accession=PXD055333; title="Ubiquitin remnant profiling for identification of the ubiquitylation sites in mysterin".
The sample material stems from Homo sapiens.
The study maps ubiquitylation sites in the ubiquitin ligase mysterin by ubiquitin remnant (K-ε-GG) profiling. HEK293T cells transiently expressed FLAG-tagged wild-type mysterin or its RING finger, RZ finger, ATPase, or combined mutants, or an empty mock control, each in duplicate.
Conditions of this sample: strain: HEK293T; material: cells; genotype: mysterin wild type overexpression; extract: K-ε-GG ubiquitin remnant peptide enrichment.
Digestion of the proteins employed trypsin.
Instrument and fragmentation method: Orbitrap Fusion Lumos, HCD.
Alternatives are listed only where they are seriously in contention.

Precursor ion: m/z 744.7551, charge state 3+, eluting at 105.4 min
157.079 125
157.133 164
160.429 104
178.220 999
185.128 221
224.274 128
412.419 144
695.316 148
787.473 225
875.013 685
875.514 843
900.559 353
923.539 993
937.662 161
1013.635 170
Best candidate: LADSPPPQVWQLISK[GG]VLAR
ID confidence: high
Not ruled out: -
Chemical formula: C102H166N28O28; Matched intensity: 67%; Cleavages seen: 6 of 18; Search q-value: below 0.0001; Taxon: Homo sapiens; Measured neutral mass: 2231.243 Da; Order taken from the database: L1-A2, D3-S4, P6-Q11, S14-R19
Peaks accounted for: y15(2+) at 923.539, y14(2+) M+1 at 875.514, y14(2+) at 875.013, y7 at 900.559, y6 at 787.473, b2 at 185.128, y8 at 1013.635, a2 at 157.133